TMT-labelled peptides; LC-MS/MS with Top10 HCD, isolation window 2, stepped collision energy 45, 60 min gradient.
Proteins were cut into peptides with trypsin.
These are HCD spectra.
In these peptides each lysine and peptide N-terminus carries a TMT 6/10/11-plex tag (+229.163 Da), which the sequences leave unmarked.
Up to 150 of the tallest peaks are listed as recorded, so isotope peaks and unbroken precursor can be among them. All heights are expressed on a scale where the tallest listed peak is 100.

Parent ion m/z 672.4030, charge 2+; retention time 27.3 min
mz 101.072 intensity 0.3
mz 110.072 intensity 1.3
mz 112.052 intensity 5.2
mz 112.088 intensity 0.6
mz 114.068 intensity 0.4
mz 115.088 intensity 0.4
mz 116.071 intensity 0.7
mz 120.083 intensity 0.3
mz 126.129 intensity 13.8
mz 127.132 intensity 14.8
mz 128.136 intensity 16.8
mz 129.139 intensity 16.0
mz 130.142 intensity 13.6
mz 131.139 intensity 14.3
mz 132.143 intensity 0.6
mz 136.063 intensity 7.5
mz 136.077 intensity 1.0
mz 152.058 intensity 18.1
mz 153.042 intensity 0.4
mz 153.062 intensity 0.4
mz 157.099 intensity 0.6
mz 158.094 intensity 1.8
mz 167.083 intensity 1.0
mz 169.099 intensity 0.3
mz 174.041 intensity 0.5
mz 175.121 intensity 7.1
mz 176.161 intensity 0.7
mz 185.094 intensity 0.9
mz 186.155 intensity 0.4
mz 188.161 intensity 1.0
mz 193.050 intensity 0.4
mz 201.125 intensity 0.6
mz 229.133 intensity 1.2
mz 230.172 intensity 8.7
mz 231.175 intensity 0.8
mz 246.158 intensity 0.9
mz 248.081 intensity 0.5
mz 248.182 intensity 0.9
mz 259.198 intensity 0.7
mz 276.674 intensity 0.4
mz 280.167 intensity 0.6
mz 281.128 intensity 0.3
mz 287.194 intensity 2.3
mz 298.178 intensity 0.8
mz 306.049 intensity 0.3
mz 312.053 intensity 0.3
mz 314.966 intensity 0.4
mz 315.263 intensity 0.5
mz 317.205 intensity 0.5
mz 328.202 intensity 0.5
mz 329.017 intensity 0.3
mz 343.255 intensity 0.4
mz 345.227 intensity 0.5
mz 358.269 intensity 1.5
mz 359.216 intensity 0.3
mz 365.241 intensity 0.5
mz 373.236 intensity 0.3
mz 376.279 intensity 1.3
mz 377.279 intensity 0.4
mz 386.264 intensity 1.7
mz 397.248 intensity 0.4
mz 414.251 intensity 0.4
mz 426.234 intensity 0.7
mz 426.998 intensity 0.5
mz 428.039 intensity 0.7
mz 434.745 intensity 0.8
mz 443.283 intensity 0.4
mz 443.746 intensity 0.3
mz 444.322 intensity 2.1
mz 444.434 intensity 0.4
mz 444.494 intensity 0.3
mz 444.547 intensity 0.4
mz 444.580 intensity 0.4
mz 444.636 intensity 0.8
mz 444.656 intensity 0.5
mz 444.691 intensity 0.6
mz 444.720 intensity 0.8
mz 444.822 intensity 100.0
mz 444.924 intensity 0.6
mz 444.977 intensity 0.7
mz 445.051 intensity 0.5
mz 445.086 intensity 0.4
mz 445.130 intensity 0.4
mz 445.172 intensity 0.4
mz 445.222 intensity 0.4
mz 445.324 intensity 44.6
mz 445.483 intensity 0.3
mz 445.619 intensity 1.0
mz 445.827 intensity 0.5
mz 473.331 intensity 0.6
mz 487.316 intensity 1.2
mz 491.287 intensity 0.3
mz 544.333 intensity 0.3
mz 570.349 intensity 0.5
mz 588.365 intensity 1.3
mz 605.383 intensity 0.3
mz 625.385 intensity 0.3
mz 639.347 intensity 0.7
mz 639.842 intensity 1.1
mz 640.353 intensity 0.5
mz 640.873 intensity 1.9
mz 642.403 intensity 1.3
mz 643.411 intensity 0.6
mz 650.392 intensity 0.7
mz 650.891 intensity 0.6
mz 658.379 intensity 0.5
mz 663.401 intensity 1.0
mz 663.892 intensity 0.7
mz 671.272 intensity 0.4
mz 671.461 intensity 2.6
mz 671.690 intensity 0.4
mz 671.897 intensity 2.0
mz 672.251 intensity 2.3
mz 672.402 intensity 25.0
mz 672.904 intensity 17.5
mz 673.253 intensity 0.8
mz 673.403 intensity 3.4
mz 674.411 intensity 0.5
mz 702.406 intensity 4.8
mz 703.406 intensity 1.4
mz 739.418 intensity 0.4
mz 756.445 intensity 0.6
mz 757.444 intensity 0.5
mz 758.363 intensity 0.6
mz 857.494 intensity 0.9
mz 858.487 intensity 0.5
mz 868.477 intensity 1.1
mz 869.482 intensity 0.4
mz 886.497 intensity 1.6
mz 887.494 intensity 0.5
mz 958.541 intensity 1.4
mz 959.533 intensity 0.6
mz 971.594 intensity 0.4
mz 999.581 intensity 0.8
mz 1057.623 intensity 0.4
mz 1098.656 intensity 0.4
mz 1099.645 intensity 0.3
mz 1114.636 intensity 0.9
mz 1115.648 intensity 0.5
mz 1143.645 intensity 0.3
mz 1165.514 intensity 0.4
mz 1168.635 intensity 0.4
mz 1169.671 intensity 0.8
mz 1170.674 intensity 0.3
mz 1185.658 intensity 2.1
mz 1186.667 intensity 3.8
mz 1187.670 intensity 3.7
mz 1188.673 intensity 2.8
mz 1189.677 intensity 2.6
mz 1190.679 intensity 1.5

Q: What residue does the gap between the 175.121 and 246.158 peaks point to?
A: Gap of 71.037 observed, consistent with residue mass 71.037 for alanine (A).

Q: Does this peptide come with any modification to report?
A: No reportable modification.

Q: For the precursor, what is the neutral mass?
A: The neutral mass is 1342.791 Da, from (m/z − 1.00728) × 2.

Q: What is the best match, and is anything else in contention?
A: GVTTNPSIVAR
P(correct): 99%

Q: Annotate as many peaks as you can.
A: 112.09: Imm-R-NH3, 126.13: tag reporter, 127.13: tag reporter, 128.14: tag reporter, 129.14: tag reporter, 130.14: tag reporter, 131.14: tag reporter, 132.14: tag reporter isotope, 158.09: y1-NH3+, 175.12: y1+, 229.13: y2-NH3+, 230.17: tag ion, 231.18: tag ion isotope, 246.16: y2+, 259.20: a1+, 287.19: b1+, 328.20: y3-NH3+, 345.23: y3+, 358.27: a2+, 386.26: b2+, 487.32: b3+, 570.35: b4-H2O+, 588.37: b4+, 625.39: y6-NH3+, 642.40: y6+, 643.41: y6+ isotope, 663.40: prec-H2O++, 663.89: prec-NH3++, 672.40: prec++, 672.90: prec++ isotope, 673.40: prec++ 2nd isotope, 674.41: a5+, 702.41: b5+, 703.41: b5+ isotope, 739.42: y7-NH3+, 756.45: y7+, 757.44: y7+ isotope, 857.49: y8+, 868.48: b7-H2O+, 869.48: b7-H2O+ isotope, 886.50: b7+, 887.49: b7+ isotope, 958.54: y9+, 999.58: b8+, 1057.62: y10+, 1098.66: b9+, 1169.67: b10+, 1170.67: b10+ isotope